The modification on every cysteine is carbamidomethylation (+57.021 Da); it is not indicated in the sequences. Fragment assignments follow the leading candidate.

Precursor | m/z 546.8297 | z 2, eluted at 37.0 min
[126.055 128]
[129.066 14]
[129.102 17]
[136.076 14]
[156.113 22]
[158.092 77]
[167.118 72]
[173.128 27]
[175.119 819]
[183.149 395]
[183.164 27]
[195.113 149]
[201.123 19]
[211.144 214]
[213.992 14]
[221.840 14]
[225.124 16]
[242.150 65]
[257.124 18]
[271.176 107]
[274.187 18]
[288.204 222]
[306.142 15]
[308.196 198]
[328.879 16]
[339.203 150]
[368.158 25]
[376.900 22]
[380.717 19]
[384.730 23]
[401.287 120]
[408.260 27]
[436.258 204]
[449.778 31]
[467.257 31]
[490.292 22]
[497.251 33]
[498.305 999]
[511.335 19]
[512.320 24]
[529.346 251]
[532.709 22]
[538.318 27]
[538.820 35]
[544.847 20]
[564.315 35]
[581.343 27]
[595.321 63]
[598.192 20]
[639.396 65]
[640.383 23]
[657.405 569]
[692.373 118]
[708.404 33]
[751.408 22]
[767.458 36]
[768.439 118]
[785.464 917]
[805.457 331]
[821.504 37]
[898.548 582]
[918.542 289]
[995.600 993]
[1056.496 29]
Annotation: y1 = 175.119, y2 = 288.204, y3 = 401.287, y4 = 529.346, y5 = 657.405, y6 = 785.464, y7 = 898.548, y7²⁺ = 449.778, y8 = 995.600, y8²⁺ = 498.305, b2 = 195.113, b3 = 308.196, b4 = 436.258, b5 = 564.315, b6 = 692.373, b7 = 805.457, b8 = 918.542, y1-NH3 = 158.092, y2-NH3 = 271.176, y4-H2O = 511.335, y4-NH3 = 512.320, y5-NH3 = 640.383, y6-NH3 = 768.439, a2 = 167.118, a4 = 408.260, parent-NH3²⁺ = 538.318, internal PL-CO = 183.149, internal PL = 211.144, internal LQ = 242.150, internal QQ = 257.124, internal PLQ = 339.203, internal PLQQQ = 595.321, internal PLQQQI = 708.404, parent-NH3²⁺ iso1 = 538.820
Best match: PPLQQQIIR 99%
Mass error: -0.3 ppm; Explained intensity: 91%; Backbone bonds with an ion: 8 of 8; From protein: T-complex protein 10A homolog 1 (TCP10L, Q8TDR4); Protein's organism: Homo sapiens; Measured neutral mass: 1091.645 Da

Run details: The sample material stems from Homo sapiens. The method of fragmentation was HCD.